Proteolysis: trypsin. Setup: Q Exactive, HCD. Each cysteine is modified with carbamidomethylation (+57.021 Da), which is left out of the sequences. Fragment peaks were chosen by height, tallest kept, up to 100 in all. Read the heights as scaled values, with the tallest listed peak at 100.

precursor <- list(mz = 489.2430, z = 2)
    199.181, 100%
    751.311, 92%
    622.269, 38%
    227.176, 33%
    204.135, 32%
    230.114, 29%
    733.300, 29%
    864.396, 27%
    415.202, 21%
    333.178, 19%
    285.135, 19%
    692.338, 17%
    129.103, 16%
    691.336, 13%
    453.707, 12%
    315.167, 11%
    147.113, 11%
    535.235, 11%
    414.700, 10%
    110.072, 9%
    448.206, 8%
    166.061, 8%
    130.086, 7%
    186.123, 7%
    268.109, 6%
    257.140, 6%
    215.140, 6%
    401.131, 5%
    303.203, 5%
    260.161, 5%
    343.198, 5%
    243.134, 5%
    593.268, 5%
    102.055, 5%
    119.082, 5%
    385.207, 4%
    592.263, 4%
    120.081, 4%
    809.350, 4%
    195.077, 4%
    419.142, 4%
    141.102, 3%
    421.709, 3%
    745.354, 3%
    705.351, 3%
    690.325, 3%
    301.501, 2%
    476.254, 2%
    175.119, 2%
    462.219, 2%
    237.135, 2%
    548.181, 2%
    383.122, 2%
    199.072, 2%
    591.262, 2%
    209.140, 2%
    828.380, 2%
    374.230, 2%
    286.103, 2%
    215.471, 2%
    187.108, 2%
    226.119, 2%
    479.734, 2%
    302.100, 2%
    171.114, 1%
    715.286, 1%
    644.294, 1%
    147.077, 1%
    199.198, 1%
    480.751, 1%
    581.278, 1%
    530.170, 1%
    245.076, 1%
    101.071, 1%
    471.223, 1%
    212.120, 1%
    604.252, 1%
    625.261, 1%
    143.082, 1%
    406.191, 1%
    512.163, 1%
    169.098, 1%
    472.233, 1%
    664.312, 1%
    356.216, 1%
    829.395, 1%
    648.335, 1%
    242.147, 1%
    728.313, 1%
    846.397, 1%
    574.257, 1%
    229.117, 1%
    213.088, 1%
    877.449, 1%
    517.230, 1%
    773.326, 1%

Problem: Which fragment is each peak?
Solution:
102.055  immonium E
129.103  y1-18
130.086  y1-17
147.113  y1
186.123  y2-18
187.108  y2-17
199.181  a2
204.135  y2
215.140  LE-28 internal
227.176  b2
243.134  LE internal
245.076  DE internal
302.100  DEG internal
315.167  y3-18
333.178  y3
356.216  b3
419.142  ESSD internal
448.206  y4
517.230  y5-18
535.235  y5
622.269  y6
733.300  y7-18
751.311  y7
864.396  y8

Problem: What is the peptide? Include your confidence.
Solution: LLESSDEGK (confidence 99%)

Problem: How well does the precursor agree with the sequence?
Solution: Expected m/z 489.2429; deviation +0.1 ppm.